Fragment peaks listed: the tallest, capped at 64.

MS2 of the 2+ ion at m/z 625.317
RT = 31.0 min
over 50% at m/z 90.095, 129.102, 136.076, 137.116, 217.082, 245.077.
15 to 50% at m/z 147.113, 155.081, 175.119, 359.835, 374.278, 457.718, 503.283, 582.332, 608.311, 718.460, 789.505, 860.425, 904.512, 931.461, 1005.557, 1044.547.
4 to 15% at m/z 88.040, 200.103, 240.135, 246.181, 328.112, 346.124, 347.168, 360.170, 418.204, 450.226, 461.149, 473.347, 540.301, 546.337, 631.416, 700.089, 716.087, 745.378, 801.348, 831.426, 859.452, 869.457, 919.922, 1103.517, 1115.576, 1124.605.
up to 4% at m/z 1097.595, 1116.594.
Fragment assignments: [(147.113, "y1"), (246.181, "y2"), (374.278, "y3"), (473.347, "y4"), (631.416, "y6"), (904.512, "y9"), (1005.557, "y10"), (503.283, "y10^2"), (245.077, "b2"), (346.124, "b3"), (461.149, "b4"), (1103.517, "b11"), (129.102, "y1-H2O"), (1116.594, "y11-H2O"), (328.112, "b3-H2O"), (88.040, "a1"), (217.082, "a2")]
Putative peptide: DETDASSAVKVK
Estimated probability: 0.99
Modifications: none
Calculated monoisotopic mass: 1248.6198 Da
Intensity explained: 42%
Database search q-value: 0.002
Protein: TAR DNA-binding protein 43 (Tardbp, Q921F2)
Organism: Mus musculus
Observed mass: 1248.619 Da
Peptide ends: one end was not made by the enzyme
Order not shown by the fragments: D1-E2, A5-S6, S7-A8

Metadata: Sample species: Mus musculus. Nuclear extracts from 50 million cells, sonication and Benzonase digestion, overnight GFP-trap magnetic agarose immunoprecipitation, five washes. Peptides were produced with trypsin as the protease. Fragment spectra were generated by HCD and measured on Q Exactive HF-X.